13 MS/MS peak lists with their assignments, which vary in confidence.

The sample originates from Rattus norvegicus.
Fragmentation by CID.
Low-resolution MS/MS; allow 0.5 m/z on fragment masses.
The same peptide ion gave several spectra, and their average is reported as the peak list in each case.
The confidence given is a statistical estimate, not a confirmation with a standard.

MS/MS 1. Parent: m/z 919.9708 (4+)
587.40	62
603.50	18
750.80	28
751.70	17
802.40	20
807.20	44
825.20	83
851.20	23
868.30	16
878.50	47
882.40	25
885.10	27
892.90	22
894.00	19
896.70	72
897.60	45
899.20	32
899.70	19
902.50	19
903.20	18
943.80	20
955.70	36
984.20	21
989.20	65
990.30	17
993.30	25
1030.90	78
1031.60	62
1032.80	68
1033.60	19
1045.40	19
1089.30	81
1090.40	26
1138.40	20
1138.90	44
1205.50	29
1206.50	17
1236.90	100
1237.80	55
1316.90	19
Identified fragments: y5+ = 587.40; y13++ = 802.40; y17++ = 989.20; y18++ = 1032.80; y19++ = 1089.30; y20++ = 1138.90; y22++ = 1236.90; y23++ = 1316.90; b8+ = 882.40; b9+ = 1045.40; b10+ = 1205.50; b10++ = 603.50; b13++ = 750.80; b15++ = 851.20; b17++ = 943.80; b25+++ = 955.70; b26+++ = 993.30; b27+++ = 1030.90; b10+ isotope = 1206.50
Match: KGQELVNIYC[Carbamidomethyl]PVVISNAGMFNTYQHLLPESVR 90%

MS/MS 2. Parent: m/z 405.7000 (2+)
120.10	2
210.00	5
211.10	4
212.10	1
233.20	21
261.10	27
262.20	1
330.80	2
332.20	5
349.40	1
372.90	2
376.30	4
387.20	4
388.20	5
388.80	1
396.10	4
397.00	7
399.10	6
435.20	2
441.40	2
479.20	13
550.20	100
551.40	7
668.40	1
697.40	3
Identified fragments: y3+ = 376.30; y4+ = 479.20; y5+ = 550.20; y6+ = 697.40; b2+ = 261.10; b3+ = 332.20; b4+ = 435.20; a2+ = 233.20; immonium F = 120.10
Match: LFACSNR 98%

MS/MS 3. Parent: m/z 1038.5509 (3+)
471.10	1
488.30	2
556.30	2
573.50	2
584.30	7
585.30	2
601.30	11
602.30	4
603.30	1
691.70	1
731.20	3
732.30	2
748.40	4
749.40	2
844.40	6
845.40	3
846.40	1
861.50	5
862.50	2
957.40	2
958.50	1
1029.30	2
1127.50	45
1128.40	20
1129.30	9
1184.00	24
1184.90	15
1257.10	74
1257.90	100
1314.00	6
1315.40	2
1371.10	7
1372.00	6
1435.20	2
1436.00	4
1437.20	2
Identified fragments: y20++ = 1127.50; y21++ = 1184.00; y22++ = 1257.10; y23++ = 1314.00; y24++ = 1371.10; b5+ = 601.30; b7+ = 861.50; b5-NH3+ = 584.30; b7-NH3+ = 844.40; b5-NH3+ isotope = 585.30; b5+ isotope = 602.30; b7-NH3+ isotope = 845.40; b7+ isotope = 862.50
Match: MLENIFLPVFEATINPQTHPDLSVFLK 90%

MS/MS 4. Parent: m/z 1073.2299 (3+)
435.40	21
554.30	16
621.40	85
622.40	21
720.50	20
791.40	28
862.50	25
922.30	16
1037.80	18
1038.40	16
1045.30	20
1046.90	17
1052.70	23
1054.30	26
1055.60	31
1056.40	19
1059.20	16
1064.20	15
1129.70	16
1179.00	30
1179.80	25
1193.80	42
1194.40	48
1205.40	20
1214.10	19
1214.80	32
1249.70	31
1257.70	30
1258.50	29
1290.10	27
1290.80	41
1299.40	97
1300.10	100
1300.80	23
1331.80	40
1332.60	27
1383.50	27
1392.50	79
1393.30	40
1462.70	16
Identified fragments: y3+ = 435.40; y4+ = 621.40; y5+ = 720.50; y6+ = 791.40; y7+ = 862.50; y13+ = 1462.70; y32+++ = 1054.30; b15+ = 1290.80; b21++ = 922.30; b26++ = 1179.00; b27++ = 1214.10; b28++ = 1249.70; b29++ = 1299.40; b30++ = 1392.50; y11-H2O+ = 1300.80; b27-H2O++ = 1205.40; b30-H2O++ = 1383.50; y4+ isotope = 622.40
Match: GSGSPQPGRPGLAAGPALIASGDELVAAVWPYR 90%

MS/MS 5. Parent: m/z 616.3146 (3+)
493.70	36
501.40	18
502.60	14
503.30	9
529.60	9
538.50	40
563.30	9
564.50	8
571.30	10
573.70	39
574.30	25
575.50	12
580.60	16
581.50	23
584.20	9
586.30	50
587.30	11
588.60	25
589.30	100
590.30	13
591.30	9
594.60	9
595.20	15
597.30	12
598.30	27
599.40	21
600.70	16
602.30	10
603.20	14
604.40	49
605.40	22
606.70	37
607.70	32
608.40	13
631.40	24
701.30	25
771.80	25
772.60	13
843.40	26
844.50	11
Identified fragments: y6+ = 586.30; y7+ = 701.30; y9+ = 843.40; b12++ = 538.50; b13++ = 573.70; b14++ = 631.40; b17++ = 771.80; y6+ isotope = 587.30; y9+ isotope = 844.50
Match: HVTPASGPASVAADPPSTGK 90%

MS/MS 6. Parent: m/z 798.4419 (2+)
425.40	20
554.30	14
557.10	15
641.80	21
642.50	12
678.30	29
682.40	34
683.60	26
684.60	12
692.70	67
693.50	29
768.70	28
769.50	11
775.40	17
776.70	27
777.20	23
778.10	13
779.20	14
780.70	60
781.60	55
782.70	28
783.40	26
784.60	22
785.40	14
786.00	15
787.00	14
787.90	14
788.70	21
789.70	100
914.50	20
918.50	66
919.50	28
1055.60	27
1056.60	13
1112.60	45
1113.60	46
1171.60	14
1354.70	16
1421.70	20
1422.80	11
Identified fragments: y3+ = 425.40; y4+ = 554.30; y5+ = 682.40; y7+ = 918.50; y8+ = 1055.60; y9+ = 1112.60; y9++ = 557.10; y11++ = 641.80; y12++ = 692.70; b7+ = 678.30; b9+ = 914.50; b11+ = 1171.60; b13+ = 1421.70; precursor-H2O++ = 789.70; y7+ isotope = 919.50; y8+ isotope = 1056.60; b13+ isotope = 1422.80
Match: LVTGIGHHVQELHR 99%

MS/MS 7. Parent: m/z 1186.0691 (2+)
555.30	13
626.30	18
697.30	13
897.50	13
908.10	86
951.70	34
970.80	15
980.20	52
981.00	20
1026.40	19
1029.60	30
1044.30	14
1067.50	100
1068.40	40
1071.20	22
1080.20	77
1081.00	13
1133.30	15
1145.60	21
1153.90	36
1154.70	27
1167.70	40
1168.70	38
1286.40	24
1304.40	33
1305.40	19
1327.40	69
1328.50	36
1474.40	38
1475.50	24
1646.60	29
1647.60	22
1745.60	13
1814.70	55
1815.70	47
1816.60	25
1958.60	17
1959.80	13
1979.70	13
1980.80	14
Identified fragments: y5+ = 555.30; y10+ = 1067.50; y12+ = 1327.40; y13+ = 1474.40; y15+ = 1646.60; y17+ = 1814.70; y17++ = 908.10; y18++ = 951.70; y19+ = 1958.60; y19++ = 980.20; y20++ = 1029.60; y21++ = 1080.20; b10+ = 897.50; b11+ = 1044.30; b13+ = 1304.40; b17+ = 1745.60; b19+ = 1979.70; y19-H2O++ = 970.80; b11-H2O+ = 1026.40; b13-H2O+ = 1286.40; y6+ or a7+ = 626.30; y7+ or a8+ = 697.30; y10+ isotope = 1068.40; b13+ isotope = 1305.40; y12+ isotope = 1328.50; y13+ isotope = 1475.50; y15+ isotope = 1647.60; y17+ isotope = 1815.70; b19+ isotope = 1980.80
Match: IVTVGSPAGDM[Oxidation]PYPC[Carbamidomethyl]LAAYGTSK 99%

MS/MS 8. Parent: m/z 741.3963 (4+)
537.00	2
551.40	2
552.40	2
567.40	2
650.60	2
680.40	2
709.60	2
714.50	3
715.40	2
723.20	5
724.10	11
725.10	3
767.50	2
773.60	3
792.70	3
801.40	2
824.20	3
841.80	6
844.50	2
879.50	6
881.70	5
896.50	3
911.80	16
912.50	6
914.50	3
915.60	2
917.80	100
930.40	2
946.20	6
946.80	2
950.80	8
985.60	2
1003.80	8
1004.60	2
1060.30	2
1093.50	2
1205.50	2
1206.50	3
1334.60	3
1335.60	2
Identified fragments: y12++ = 724.10; y13++ = 773.60; y15++ = 881.70; y16++ = 946.20; y17++ = 1003.80; y18++ = 1060.30; y23+++ = 917.80; b7+ = 844.50; b12++ = 709.60; y23-H2O+++ or y23-NH3+++ = 911.80
Match: IVDLM[Oxidation]KQLDEDTVFALVNYIFFKGK 99%

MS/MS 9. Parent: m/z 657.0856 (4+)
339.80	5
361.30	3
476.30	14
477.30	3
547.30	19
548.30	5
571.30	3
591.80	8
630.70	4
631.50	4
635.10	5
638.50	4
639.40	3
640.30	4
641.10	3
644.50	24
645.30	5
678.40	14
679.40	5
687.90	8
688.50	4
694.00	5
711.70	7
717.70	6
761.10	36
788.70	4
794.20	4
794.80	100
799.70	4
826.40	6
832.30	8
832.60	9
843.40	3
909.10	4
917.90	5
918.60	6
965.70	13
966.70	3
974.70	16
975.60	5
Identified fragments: y3+ = 361.30; y4+ = 476.30; y5+ = 547.30; y6+ = 678.40; y20+++ = 761.10; y21+++ = 794.80; b17++ = 974.70; b17-H2O++ = 965.70; b18-H2O+++ = 687.90; y4+ isotope = 477.30; y5+ isotope = 548.30; y6+ isotope = 679.40
Match: MLTPAFHYDTLKPYVGIMADSVR 90%

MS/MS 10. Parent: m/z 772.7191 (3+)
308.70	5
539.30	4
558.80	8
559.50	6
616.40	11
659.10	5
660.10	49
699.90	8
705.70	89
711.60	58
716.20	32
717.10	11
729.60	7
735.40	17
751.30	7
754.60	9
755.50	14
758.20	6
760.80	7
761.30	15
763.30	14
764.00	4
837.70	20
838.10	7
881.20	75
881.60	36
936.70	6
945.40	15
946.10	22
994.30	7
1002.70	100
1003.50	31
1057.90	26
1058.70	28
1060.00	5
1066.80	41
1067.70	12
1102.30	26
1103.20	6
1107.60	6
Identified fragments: y5+ = 616.40; y5++ = 308.70; y12++ = 660.10; y13++ = 716.20; y15++ = 837.70; y16++ = 881.20; y17++ = 945.40; y18++ = 1002.70; y19++ = 1066.80; y19+++ = 711.60; y20++ = 1102.30; y20+++ = 735.40; y14-H2O++ = 764.00; b5-NH3+ = 539.30; y10++ or y15+++ = 558.80
Match: IAQNESELISDEAQGDTALRR 99%

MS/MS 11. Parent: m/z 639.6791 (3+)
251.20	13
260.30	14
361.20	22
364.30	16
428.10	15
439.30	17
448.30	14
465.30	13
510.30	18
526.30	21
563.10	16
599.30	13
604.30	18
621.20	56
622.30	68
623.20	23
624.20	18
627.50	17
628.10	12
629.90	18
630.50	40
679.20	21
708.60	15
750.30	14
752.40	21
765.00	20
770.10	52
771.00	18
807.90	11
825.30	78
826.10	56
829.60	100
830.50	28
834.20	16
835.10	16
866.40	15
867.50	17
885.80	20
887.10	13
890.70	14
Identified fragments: y2+ = 260.30; y6+ = 752.40; y7+ = 867.50; y14++ = 770.10; y15++ = 834.20; y16++ = 890.70; b2+ = 251.20; b6+ = 604.30; b8+ = 866.40; b13++ = 708.60; b14++ = 765.00; b15++ = 829.60; b16++ = 885.80; b3-H2O+ = 361.20; a4+ = 448.30
Match: HIQPGAFDALDHLLELK 99%

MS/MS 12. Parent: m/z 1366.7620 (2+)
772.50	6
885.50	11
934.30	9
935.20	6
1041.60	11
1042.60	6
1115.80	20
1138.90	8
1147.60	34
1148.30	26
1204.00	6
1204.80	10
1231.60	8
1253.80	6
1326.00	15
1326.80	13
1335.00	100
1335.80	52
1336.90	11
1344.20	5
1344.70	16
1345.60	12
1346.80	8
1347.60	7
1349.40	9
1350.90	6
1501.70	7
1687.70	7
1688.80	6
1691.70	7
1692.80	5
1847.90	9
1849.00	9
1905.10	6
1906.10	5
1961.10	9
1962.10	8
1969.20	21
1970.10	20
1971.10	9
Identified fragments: y6+ = 772.50; y7+ = 885.50; y9+ = 1041.60; y13+ = 1501.70; y14+ = 1687.70; y17+ = 1969.20; y20++ = 1147.60; y21++ = 1204.00; y22++ = 1253.80; b11+ = 1231.60; b12+ = 1344.70; b15+ = 1691.70; b17+ = 1847.90; b18+ = 1961.10; b12+ isotope = 1345.60; y14+ isotope = 1688.80; b15+ isotope = 1692.80; b17+ isotope = 1849.00; b18+ isotope = 1962.10; y17+ isotope = 1970.10
Match: LLVIPIDGSHWLSM[Oxidation]LGVIQQLQQK 90%

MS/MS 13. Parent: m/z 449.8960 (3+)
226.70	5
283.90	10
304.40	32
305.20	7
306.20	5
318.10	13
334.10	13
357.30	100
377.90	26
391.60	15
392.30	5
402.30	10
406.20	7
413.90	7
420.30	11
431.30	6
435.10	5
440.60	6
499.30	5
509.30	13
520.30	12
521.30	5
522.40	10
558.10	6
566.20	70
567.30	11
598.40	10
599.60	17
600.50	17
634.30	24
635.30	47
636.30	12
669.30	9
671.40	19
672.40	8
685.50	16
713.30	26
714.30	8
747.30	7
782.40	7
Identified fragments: y4+ = 522.40; y5+ = 635.30; y5++ = 318.10; b3+ = 435.10; b5+ = 713.30; b5++ = 357.30; b6++ = 413.90; y5+ isotope = 636.30; b5+ isotope = 714.30
Match: M[Oxidation]MRFMLLFSR 50%; alternatively MMRFM[Oxidation]LLFSR 20%; alternatively MM[Oxidation]RFMLLFSR 10%